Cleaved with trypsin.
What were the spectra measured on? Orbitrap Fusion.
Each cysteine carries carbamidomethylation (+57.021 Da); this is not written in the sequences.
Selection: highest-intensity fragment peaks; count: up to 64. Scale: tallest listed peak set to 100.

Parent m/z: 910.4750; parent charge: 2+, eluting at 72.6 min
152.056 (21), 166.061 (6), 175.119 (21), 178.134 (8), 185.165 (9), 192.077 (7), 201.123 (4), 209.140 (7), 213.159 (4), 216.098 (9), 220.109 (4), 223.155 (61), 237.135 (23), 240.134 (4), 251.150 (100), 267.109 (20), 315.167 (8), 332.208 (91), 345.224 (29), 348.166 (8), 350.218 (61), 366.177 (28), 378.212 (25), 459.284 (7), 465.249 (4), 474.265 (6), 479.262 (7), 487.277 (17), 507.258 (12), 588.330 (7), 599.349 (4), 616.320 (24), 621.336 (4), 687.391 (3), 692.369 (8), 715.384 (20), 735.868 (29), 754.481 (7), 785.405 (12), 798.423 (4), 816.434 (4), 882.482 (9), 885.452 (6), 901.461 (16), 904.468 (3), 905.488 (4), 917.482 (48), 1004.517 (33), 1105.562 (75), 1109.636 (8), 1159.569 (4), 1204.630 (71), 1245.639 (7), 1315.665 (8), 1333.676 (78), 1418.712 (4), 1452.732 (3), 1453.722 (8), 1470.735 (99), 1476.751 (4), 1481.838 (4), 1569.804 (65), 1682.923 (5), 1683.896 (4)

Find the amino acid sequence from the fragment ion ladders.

The precursor is at m/z 910.4750, its charge is 2+, and its neutral mass is 1818.935 Da.

Here is the y series, read from the C-terminus and starting from water plus a proton (19.018):
y1 175.119: +156.101 = R
y3 345.224: +170.105 = a gap that fits A + V, or G + L/I (order open)
y4 474.265: +129.041 = E
y5 621.336: +147.071 = F
y6 692.369: +71.033 = A
y8 917.482: +225.113 = a gap that fits P + Q (order open)
y9 1004.517: +87.035 = S
y10 1105.562: +101.045 = T
y11 1204.630: +99.068 = V
y12 1333.676: +129.046 = E
y13 1470.735: +137.059 = H
y14 1569.804: +99.069 = V
From the end of the y ladder to the whole peptide (MH+): 250.14 = a gap that fits H + L/I (order open)

Here is the b series, read from the N-terminus and starting from a proton (1.007):
b2 251.150: +250.143 = a gap that fits H + L/I (order open)
b3 350.218: +99.068 = V
b4 487.277: +137.059 = H
b5 616.320: +129.043 = E
b6 715.384: +99.064 = V
b7 816.434: +101.050 = T

Reading, N- to C-terminus: {250.143}VHEVTS{225.113}AFE{170.105}R (unresolved stretches are given as masses).

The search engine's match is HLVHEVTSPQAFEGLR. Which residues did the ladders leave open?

250.143 = HL (calculated 250.143)
225.113 = PQ (calculated 225.111)
170.105 = GL (calculated 170.106)
The peptide's calculated mass is 1818.938 Da.

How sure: high
Matched peaks: y1+ = 175.119; internal LV-CO = 185.165; internal VT = 201.123; internal VH-CO = 209.140; internal LV = 213.159; a2+ = 223.155; internal VH = 237.135; b2+ = 251.150; internal HE = 267.109; b3-H2O+ = 332.208; y3+ = 345.224; internal VHE-H2O = 348.166; b3+ = 350.218; internal VHE = 366.177; a4+ = 459.284; y4+ = 474.265; internal LVHE = 479.262; b4+ = 487.277; b5+ = 616.320; y5+ = 621.336; a6+ = 687.391; y6+ = 692.369; b6+ = 715.384; y13++ = 735.868; y14++ = 785.405; b7-H2O+ = 798.423; b7+ = 816.434; b8-H2O+ = 885.452; parent-H2O++ = 901.461; y8+ = 917.482; y9+ = 1004.517; y10+ = 1105.562; y11+ = 1204.630; y12-H2O+ = 1315.665; y12+ = 1333.676; y13-H2O+ = 1452.732; y13+ = 1470.735; y14+ = 1569.804